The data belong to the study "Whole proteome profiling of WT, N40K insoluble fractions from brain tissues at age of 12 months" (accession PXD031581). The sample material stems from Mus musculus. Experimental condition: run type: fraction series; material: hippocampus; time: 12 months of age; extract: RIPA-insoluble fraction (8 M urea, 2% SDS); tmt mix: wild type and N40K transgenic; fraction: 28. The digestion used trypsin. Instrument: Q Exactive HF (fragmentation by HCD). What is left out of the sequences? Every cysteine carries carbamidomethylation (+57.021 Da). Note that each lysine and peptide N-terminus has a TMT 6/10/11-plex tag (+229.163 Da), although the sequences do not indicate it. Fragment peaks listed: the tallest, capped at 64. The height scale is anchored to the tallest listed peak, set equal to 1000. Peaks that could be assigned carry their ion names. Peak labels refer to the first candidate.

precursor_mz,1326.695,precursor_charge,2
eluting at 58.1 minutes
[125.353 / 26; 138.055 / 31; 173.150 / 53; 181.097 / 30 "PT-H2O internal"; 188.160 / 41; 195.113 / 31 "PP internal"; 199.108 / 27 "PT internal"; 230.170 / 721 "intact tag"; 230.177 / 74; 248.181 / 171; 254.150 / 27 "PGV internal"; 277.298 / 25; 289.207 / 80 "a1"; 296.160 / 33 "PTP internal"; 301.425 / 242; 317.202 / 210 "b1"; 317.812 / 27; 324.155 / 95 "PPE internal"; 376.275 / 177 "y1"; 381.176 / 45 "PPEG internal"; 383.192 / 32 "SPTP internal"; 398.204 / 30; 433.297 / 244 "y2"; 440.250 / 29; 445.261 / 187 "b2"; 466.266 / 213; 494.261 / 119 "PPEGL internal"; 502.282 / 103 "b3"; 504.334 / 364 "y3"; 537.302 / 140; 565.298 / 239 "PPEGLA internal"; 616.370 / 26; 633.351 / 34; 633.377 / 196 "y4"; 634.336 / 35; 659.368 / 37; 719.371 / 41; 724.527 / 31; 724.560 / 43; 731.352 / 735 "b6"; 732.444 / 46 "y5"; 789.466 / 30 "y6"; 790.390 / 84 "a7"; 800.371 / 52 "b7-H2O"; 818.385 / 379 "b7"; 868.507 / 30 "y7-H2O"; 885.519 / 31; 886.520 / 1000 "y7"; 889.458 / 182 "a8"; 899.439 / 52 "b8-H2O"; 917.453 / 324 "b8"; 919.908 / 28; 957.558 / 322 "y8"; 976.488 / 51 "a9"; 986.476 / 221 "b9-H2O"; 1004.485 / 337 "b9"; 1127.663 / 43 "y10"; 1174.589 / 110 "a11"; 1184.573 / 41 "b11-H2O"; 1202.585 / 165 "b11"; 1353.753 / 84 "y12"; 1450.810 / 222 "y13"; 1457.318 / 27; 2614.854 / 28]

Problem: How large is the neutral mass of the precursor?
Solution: 2651.375 Da, which is the difference m/z − 1.00728 multiplied by 2.

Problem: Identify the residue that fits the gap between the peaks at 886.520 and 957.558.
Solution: A gap of 71.038 fits alanine (A), residue mass 71.037.

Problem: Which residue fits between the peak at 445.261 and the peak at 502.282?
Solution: That is a gap of 57.021, so it matches glycine (G) (residue mass 57.021).

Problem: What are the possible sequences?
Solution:
1) SQGGGDSVSPTPPEGLAPGVEAGK 0.99

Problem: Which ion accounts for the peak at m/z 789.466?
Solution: Peak m/z 789.466 -> y6: the last 6 residues (GVEAGK), charge 1+.

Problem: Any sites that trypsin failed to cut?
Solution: No, none.